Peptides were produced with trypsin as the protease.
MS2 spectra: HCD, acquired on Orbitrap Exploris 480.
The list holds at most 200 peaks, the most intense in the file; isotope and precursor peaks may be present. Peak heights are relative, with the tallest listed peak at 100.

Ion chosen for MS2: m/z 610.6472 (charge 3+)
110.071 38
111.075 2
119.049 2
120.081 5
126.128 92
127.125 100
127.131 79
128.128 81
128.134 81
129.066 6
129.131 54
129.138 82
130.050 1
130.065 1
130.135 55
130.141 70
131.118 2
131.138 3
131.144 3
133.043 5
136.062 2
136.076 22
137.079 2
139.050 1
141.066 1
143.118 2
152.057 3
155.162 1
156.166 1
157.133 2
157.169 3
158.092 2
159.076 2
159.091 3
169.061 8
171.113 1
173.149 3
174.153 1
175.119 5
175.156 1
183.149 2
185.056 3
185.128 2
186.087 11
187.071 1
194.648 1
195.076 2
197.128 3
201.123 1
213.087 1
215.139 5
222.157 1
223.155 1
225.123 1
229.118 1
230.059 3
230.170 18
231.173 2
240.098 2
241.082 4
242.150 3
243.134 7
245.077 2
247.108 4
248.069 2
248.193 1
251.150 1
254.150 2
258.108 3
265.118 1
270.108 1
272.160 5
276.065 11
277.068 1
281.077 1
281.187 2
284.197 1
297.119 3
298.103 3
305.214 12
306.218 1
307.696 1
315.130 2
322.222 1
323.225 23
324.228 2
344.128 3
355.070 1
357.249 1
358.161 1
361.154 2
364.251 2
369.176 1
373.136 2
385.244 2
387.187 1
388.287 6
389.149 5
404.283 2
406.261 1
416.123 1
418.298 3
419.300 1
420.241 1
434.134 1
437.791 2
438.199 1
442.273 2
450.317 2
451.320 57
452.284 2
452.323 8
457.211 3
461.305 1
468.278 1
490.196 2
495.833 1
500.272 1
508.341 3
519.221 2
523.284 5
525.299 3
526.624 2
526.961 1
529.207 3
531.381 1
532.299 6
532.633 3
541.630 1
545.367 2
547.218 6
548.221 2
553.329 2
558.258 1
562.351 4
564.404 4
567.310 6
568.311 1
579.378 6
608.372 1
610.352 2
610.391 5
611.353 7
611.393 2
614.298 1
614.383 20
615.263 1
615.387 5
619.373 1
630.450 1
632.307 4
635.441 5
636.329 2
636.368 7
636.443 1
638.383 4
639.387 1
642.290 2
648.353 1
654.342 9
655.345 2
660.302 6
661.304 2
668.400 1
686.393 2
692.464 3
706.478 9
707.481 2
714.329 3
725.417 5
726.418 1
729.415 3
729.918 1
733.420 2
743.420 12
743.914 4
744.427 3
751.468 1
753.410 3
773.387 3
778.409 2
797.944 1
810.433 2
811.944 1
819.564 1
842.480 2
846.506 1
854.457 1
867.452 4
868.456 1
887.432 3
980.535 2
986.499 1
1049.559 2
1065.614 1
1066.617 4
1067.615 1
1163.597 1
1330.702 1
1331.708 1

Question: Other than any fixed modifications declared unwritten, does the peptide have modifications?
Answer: Yes, record carbamidomethylation on C1 and a TMTpro tag on K13.

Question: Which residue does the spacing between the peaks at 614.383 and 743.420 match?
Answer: A gap of 129.037 fits glutamate (E), residue mass 129.043.

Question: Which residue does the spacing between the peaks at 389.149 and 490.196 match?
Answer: Spacing 101.047 -> threonine (T), residue mass 101.048.

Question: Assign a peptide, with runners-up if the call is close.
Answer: C[+57.0215]DITGLLEGQEYK[+304.2071] (confidence 99%)

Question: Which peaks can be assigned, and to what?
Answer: 126.13 (reporter), 127.13 (reporter), 127.13 (reporter), 128.13 (reporter), 128.13 (reporter), 129.13 (reporter), 129.14 (reporter), 130.14 (reporter), 130.14 (reporter), 131.14 (reporter), 131.14 (reporter), 133.04 (immonium C(cam)), 136.08 (immonium Y), 137.08 (immonium Y isotope), 248.07 (a(2)), 254.15 (internal ITG-H2O), 272.16 (internal ITG), 276.07 (b(2)), 277.07 (b(2) isotope), 284.20 (internal GLL), 297.12 (internal EGQ-H2O), 305.21 (cleaved tag), 306.22 (cleaved tag isotope), 307.70 (y(2)(2+)), 315.13 (internal EGQ), 361.15 (a(3)), 385.24 (internal ITGL), 387.19 (internal DITG), 389.15 (b(3)), 451.32 (y(1)), 452.32 (y(1) isotope), 490.20 (b(4)), 519.22 (a(5)), 529.21 (b(5)-H2O), 547.22 (b(5)), 548.22 (b(5) isotope), 614.38 (y(2)), 615.39 (y(2) isotope), 632.31 (a(6)), 642.29 (b(6)-H2O), 660.30 (b(6)), 661.30 (b(6) isotope), 725.42 (y(3)-H2O), 726.42 (y(3)-H2O isotope), 743.42 (y(3)), 744.43 (y(3) isotope), 773.39 (b(7)), 854.46 (y(4)-NH3)

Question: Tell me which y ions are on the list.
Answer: y1, y2 and y3.

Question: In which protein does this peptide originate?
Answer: Titin (TTN, Q8WZ42), residues 16181 to 16193.

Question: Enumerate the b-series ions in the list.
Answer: b2, b3, b4, b5, b6 and b7.

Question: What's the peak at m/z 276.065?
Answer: The ion at m/z 276.065 is b(2), corresponding to the first 2 residues (CD), charge 1+.